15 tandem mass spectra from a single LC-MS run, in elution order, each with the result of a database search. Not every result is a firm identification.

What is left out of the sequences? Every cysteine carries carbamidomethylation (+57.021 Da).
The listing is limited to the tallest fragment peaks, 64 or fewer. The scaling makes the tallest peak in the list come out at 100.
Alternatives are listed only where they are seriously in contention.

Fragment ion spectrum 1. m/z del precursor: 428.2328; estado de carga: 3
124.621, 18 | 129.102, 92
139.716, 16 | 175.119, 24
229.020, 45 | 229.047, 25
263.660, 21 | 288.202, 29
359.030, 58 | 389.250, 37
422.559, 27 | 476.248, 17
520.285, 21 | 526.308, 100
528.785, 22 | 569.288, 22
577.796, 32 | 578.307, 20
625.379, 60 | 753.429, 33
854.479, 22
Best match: KDANTQVHTLR
Posterior probability: 99%
PTMs: none
Theoretical neutral mass: 1281.6789 Da
Explained intensity: 60%
Bond coverage: 9 of 10
Protein match: Formin-like protein 2 (FMNL2, Q96PY5)
Position in protein: 442-452
Fragment ions: {"175.119": "y1", "263.660": "y4 2+", "288.202": "y2", "389.250": "y3", "422.559": "prec-NH3 3+", "476.248": "y8-NH3 2+", "520.285": "y9 2+", "526.308": "y4", "569.288": "y10-NH3 2+", "577.796": "y10 2+", "625.379": "y5", "753.429": "y6", "854.479": "y7"}

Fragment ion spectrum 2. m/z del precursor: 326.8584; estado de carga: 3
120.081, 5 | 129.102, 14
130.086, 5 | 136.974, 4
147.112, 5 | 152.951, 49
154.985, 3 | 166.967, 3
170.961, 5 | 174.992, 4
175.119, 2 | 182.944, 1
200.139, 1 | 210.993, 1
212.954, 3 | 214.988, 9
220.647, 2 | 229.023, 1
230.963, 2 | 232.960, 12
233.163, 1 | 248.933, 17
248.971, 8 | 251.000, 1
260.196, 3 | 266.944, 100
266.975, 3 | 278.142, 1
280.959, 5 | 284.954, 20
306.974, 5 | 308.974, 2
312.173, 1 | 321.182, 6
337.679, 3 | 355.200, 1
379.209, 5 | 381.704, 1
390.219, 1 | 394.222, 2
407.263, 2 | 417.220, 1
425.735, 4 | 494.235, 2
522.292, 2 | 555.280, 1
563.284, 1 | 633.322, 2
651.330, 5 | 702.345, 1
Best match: KAKEDFLK
Posterior probability: 90%
PTMs: none
Theoretical neutral mass: 977.5546 Da
Explained intensity: 18%
Bond coverage: 7 of 7
Fragment ions: {"120.081": "imm. F", "129.102": "y1-H2O", "130.086": "y1-NH3", "147.112": "y1", "200.139": "b2", "260.196": "y2", "278.142": "b5-NH3 2+", "321.182": "prec-NH3 3+", "381.704": "y6-NH3 2+", "390.219": "y6 2+", "407.263": "y3", "417.220": "y7-NH3 2+", "425.735": "y7 2+", "522.292": "y4", "555.280": "b5-NH3", "633.322": "y5-H2O", "651.330": "y5", "702.345": "b6-NH3"}

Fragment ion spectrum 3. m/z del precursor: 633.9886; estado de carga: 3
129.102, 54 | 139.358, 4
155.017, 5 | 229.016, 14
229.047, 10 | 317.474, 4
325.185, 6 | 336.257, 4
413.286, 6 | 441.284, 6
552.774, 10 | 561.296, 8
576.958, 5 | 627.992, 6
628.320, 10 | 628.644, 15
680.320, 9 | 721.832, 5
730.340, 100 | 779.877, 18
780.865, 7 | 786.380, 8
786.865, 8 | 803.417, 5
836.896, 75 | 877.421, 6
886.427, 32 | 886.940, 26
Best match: KVNVPEESRNGETSPRT
Posterior probability: 90%
PTMs: none
Theoretical neutral mass: 1898.9446 Da
Explained intensity: 62%
Bond coverage: 6 of 16
Protein match: Gamma-adducin (ADD3, Q9UEY8)
Position in protein: 448-464
Fragment ions: {"325.185": "b3-NH3", "413.286": "a4", "441.284": "b4", "552.774": "y10 2+", "561.296": "y5", "627.992": "prec-H2O 3+", "628.320": "prec-NH3 3+", "721.832": "y13-NH3 2+", "730.340": "y13 2+", "779.877": "y14 2+", "836.896": "y15 2+", "877.421": "y16-H2O 2+", "886.427": "y16 2+"}

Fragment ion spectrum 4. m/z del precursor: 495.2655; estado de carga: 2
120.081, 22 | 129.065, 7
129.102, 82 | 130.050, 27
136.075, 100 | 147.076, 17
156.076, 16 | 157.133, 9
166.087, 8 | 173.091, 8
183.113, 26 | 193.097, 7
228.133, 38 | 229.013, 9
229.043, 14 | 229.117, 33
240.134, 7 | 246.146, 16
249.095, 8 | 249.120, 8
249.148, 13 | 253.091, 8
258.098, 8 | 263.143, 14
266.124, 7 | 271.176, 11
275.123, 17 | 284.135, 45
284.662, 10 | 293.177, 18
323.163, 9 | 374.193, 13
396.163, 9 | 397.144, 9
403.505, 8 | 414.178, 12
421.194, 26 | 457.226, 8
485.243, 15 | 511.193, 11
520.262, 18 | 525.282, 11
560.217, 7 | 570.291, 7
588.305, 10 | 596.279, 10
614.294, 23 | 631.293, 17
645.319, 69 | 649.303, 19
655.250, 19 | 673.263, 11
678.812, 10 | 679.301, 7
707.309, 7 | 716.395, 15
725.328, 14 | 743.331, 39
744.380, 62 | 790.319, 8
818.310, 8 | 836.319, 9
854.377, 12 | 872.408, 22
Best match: KAATSEGVQV
Posterior probability: 90%
PTMs: none
Theoretical neutral mass: 988.5189 Da
Explained intensity: 25%
Bond coverage: 4 of 9
Protein match: Methyl-CpG-binding protein 2 (MECP2, P51608)
Position in protein: 200-209
Fragment ions: {"183.113": "b2-NH3", "228.133": "y2-H2O", "229.117": "y2-NH3", "246.146": "y2", "271.176": "b3", "323.163": "b7 2+", "570.291": "b6-H2O", "588.305": "b6", "645.319": "b7", "716.395": "a8", "744.380": "b8"}

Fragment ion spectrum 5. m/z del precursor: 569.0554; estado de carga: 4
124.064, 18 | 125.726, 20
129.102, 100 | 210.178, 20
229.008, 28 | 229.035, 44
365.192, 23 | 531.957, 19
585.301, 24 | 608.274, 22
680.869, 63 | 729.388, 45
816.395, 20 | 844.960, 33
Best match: KENAAAPSPVRAPAPSPAKEER
Posterior probability: 60%
Fragment ions: {"365.192": "y6 2+", "585.301": "b6", "680.869": "b14 2+", "729.388": "y6", "844.960": "y16 2+"}

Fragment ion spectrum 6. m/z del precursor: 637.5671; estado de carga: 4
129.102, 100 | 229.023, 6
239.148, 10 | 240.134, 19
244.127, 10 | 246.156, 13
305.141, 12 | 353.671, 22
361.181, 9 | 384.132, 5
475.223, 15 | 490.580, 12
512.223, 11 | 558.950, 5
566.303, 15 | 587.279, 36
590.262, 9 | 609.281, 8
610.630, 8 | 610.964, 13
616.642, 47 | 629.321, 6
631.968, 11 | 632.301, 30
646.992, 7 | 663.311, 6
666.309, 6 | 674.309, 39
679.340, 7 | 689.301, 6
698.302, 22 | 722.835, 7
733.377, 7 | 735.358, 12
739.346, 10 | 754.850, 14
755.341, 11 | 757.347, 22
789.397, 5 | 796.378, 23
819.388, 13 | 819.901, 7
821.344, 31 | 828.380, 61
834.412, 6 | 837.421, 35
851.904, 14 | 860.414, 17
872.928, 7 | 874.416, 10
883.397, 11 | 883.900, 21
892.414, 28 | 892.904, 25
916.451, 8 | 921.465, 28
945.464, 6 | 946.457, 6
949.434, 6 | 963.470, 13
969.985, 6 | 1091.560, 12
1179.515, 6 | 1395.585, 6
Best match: KHMDPPPAPVQDRSPSPRHPDVS
Posterior probability: 90%
PTMs: none
Theoretical neutral mass: 2546.2448 Da
Explained intensity: 20%
Bond coverage: 7 of 22
Fragment ions: {"305.141": "b5 2+", "353.671": "b6 2+", "490.580": "b13 3+", "512.223": "b4", "609.281": "b5", "646.992": "y18 3+", "666.309": "y12-H2O 2+", "679.340": "y19 3+", "689.301": "b6-NH3", "735.358": "b13 2+", "739.346": "y13 2+", "789.397": "y7-H2O", "837.421": "y15 2+", "872.928": "y16 2+", "874.416": "b8", "921.465": "y17 2+", "969.985": "y18 2+"}
Probable co-eluting peptide: KQFLSETEKM(ox)SPEDRA, 3+, precursor 637.97. Ions: y2 246.156, y3 361.181, y6 674.309, b6 733.377, y7 821.344, y8 949.434, b8 963.470, b9 1091.560, y10 1179.515, y12 1395.585

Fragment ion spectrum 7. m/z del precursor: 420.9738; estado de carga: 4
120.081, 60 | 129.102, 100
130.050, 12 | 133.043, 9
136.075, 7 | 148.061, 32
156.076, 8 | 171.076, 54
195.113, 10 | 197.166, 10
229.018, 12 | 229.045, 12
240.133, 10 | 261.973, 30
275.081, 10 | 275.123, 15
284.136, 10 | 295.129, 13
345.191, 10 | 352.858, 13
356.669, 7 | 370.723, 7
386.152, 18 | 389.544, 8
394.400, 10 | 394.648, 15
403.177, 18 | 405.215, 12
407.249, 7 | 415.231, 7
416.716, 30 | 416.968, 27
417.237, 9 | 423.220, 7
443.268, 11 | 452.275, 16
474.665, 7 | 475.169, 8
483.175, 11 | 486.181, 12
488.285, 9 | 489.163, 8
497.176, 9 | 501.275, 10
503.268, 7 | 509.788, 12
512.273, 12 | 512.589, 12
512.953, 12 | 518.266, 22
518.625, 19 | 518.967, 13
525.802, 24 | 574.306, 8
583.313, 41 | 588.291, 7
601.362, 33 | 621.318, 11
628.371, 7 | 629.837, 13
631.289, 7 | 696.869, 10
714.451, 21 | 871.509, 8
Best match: KCGGIDKRTIEKFE
Posterior probability: 99%
PTMs: only the fixed ones
Theoretical neutral mass: 1679.8665 Da
Explained intensity: 38%
Bond coverage: 8 of 13
Fragment ions: {"120.081": "imm. F", "130.050": "y1-H2O", "133.043": "imm. C(cam)", "148.061": "y1", "275.081": "CGG internal", "295.129": "y2", "386.152": "b4-NH3", "403.177": "b4", "405.215": "y3-H2O", "416.716": "prec-NH3 4+", "416.968": "prec-NH3 4+ 13C", "423.220": "y3", "501.275": "DKRT internal", "518.266": "y13 3+", "525.802": "y8 2+", "574.306": "y9-H2O 2+", "583.313": "y9 2+", "621.318": "b11-NH3 2+", "629.837": "b11 2+", "631.289": "b6", "696.869": "y12 2+"}

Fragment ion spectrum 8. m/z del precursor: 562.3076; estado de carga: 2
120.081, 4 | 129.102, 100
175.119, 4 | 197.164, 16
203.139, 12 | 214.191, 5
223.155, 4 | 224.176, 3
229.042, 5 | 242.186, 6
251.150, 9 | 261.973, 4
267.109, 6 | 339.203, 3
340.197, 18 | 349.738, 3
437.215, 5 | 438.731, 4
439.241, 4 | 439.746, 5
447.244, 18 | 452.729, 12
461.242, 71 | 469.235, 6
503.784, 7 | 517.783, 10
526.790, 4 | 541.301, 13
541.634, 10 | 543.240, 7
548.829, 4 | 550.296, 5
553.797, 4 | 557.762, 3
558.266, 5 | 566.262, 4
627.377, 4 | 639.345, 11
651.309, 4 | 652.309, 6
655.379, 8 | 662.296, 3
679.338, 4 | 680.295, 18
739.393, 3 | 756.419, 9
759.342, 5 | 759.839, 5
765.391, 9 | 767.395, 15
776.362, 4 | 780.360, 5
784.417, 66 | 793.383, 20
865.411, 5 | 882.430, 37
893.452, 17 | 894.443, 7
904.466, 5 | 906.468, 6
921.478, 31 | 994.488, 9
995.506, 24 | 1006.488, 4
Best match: KINEGLEHLA
Posterior probability: 99%
PTMs: none
Theoretical neutral mass: 1122.6033 Da
Explained intensity: 51%
Bond coverage: 7 of 9
Protein match: Gamma-soluble NSF attachment protein (NAPG, Q99747)
Position in protein: 5-14
Fragment ions: {"203.139": "y2", "214.191": "a2", "223.155": "HL-CO internal", "224.176": "b2-H2O", "242.186": "b2", "251.150": "HL internal", "267.109": "EH internal", "339.203": "b3-NH3", "340.197": "y3", "437.215": "GLEH internal", "452.729": "b8-NH3 2+", "461.242": "b8 2+", "469.235": "y4", "517.783": "b9 2+", "553.797": "prec-NH3 2+", "627.377": "a6", "639.345": "y6", "655.379": "b6", "756.419": "a7", "767.395": "b7-NH3", "784.417": "b7", "865.411": "y8-NH3", "882.430": "y8", "921.478": "b8", "995.506": "y9"}

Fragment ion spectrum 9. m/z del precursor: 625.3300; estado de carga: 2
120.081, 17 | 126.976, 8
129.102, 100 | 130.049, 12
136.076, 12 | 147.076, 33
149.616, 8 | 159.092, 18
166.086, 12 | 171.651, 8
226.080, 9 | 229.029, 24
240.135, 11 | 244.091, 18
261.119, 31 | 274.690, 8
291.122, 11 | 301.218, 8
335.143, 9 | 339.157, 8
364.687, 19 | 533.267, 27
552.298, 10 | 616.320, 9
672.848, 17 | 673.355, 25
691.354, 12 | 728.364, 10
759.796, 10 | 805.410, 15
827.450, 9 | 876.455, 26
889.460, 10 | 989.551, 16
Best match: KQYTGINAINQ
Posterior probability: 90%
PTMs: none
Theoretical neutral mass: 1248.6463 Da
Explained intensity: 37%
Bond coverage: 4 of 10
Fragment ions: {"130.049": "y1-NH3", "136.076": "imm. Y", "147.076": "y1", "240.135": "b2-NH3", "244.091": "y2-NH3", "261.119": "y2", "552.298": "b10 2+", "616.320": "prec-H2O 2+", "673.355": "b6-H2O", "805.410": "b7", "876.455": "b8", "989.551": "b9"}

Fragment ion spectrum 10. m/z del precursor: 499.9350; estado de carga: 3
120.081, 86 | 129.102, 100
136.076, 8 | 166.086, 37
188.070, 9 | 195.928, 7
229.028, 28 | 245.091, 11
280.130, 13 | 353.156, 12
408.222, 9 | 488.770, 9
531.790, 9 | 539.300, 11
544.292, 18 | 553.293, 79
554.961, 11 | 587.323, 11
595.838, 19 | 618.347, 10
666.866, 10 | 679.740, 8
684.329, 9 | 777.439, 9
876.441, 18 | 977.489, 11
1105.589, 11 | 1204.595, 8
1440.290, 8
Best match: KTSTTVRTTEINF
Posterior probability: 90%
PTMs: none
Theoretical neutral mass: 1496.7835 Da
Explained intensity: 48%
Bond coverage: 5 of 12
Fragment ions: {"120.081": "imm. F", "166.086": "y1", "280.130": "y2", "488.770": "b9 2+", "531.790": "y9-H2O 2+", "544.292": "b10-H2O 2+", "553.293": "b10 2+", "618.347": "b6", "666.866": "b12 2+", "1105.589": "b10"}

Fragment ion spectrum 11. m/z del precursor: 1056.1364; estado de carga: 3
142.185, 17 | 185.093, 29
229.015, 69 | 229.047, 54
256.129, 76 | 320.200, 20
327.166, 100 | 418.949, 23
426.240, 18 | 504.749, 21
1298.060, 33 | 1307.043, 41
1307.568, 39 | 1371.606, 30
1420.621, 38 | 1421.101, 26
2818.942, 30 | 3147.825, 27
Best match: (ac)-AAAAVQGGRSGGSGGCSGAGGASNCGTGSGRSGLLD
Posterior probability: 60%
Fragment ions: {"185.093": "b2", "256.129": "b3", "327.166": "b4", "426.240": "b5", "504.749": "b12-NH3 2+", "1298.060": "y30-H2O 2+", "1307.043": "y30 2+", "1420.621": "y32 2+"}

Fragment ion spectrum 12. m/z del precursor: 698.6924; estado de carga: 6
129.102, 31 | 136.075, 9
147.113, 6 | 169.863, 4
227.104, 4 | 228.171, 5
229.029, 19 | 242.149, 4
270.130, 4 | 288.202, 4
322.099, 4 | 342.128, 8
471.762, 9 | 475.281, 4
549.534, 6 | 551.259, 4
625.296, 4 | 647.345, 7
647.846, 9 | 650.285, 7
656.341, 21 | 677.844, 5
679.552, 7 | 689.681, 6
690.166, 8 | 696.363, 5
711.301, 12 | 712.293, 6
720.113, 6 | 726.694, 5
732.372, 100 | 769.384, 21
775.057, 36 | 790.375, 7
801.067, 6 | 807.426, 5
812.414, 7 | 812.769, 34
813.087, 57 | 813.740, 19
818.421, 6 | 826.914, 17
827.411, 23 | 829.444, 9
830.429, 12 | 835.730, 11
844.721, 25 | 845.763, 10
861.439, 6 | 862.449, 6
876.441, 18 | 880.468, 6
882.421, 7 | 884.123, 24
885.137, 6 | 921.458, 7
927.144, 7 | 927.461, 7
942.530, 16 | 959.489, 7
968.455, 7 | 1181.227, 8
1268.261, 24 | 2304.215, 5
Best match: KVKEESQLPGTGGPEDVLQPVQRAEAERPEEQAEASGLK
Posterior probability: 90%
PTMs: none
Theoretical neutral mass: 4186.1142 Da
Explained intensity: 57%
Bond coverage: 12 of 38
Protein match: A-kinase anchor protein 12 (AKAP12, Q02952)
Position in protein: 1049-1087
Fragment ions: {"129.102": "y1-H2O", "147.113": "y1", "227.104": "PE internal", "228.171": "b2", "242.149": "QL internal", "342.128": "PED internal", "471.762": "b8 2+", "475.281": "y5", "647.345": "b13-H2O 2+", "647.846": "b13-NH3 2+", "656.341": "b13 2+", "696.363": "b14-NH3 2+", "732.372": "y20 3+", "769.384": "b15 2+", "775.057": "y21 3+", "812.414": "b7-NH3", "812.769": "y22 3+", "826.914": "b16 2+", "827.411": "b16 2+ 13C", "829.444": "b7", "845.763": "y23 3+", "876.441": "b17 2+", "884.123": "y24 3+", "927.144": "y25 3+", "927.461": "y17-NH3 2+", "942.530": "b8", "959.489": "y26 3+"}

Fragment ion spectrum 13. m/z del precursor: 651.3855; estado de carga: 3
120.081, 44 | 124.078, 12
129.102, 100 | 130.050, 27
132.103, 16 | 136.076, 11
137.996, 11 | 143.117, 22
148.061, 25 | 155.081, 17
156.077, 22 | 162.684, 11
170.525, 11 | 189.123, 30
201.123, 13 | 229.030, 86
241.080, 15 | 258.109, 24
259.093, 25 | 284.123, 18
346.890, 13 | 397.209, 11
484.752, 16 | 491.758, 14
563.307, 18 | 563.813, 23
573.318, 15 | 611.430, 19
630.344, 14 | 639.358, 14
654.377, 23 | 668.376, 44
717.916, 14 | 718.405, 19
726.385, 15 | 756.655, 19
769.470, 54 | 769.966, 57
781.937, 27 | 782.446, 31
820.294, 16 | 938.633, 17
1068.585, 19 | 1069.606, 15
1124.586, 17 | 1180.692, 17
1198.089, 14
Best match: KKALGITLIKGIDEGPEGL
Posterior probability: 90%
PTMs: none
Theoretical neutral mass: 1951.1354 Da
Explained intensity: 29%
Bond coverage: 6 of 18
Protein match: Glycerol-3-phosphate dehydrogenase 1-like protein (GPD1L, Q8N335)
Position in protein: 113-131
Fragment ions: {"129.102": "b2 2+", "132.103": "y1", "189.123": "y2", "284.123": "EGP internal", "397.209": "y4-H2O", "611.430": "b6", "769.470": "b15 2+", "769.966": "b15 2+ 13C", "938.633": "b9"}

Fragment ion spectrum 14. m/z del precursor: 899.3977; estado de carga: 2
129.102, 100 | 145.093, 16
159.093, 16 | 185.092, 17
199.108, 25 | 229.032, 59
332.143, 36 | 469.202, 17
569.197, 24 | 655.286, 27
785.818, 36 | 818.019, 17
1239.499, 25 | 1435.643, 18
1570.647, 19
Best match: KVPEWCLDDWHPSE
Posterior probability: 90%
PTMs: only the fixed ones
Theoretical neutral mass: 1796.7828 Da
Explained intensity: 34%
Bond coverage: 4 of 13
Protein match: NADH dehydrogenase [ubiquinone] 1 beta subcomplex subunit 9 (NDUFB9, Q9Y6M9)
Position in protein: 98-111
Fragment ions: {"159.093": "imm. W", "332.143": "y3", "469.202": "y4", "655.286": "y5", "785.818": "y12 2+", "1570.647": "y12"}

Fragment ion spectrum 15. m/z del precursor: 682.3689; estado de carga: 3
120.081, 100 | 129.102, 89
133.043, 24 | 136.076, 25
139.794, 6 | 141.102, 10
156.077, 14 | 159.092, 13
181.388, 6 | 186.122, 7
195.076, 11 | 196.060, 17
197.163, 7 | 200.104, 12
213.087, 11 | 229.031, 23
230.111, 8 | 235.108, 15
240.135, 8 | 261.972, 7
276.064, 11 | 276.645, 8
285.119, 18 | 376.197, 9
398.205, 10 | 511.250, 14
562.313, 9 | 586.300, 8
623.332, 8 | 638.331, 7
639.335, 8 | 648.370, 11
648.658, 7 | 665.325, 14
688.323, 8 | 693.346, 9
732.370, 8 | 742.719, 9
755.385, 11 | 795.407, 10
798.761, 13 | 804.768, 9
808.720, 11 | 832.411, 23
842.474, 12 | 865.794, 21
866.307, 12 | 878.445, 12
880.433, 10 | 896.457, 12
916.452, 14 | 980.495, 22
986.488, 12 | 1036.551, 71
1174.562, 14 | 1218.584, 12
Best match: KLTAYAM(ox)TIPFVRQQVY
Posterior probability: 90%
PTMs: oxidation on M7
Theoretical neutral mass: 2044.0816 Da
Explained intensity: 28%
Bond coverage: 4 of 16
Protein match: Trifunctional enzyme subunit alpha, mitochondrial (HADHA, P40939)
Position in protein: 267-283
Fragment ions: {"120.081": "imm. F", "136.076": "imm. Y", "398.205": "b7 2+", "648.370": "b6", "795.407": "b7", "878.445": "b8-H2O", "896.457": "b8", "1036.551": "y8"}

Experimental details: Species sampled: Homo sapiens. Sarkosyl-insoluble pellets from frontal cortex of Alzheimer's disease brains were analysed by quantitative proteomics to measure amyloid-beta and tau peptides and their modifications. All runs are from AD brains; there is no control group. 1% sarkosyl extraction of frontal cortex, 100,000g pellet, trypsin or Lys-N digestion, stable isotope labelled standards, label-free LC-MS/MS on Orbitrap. Recorded for this sample: material: frontal cortex; clinical group: Alzheimer's disease. The protease here was Lys-N. Mass spectrometer: Orbitrap Eclipse. Fragmentation method: HCD.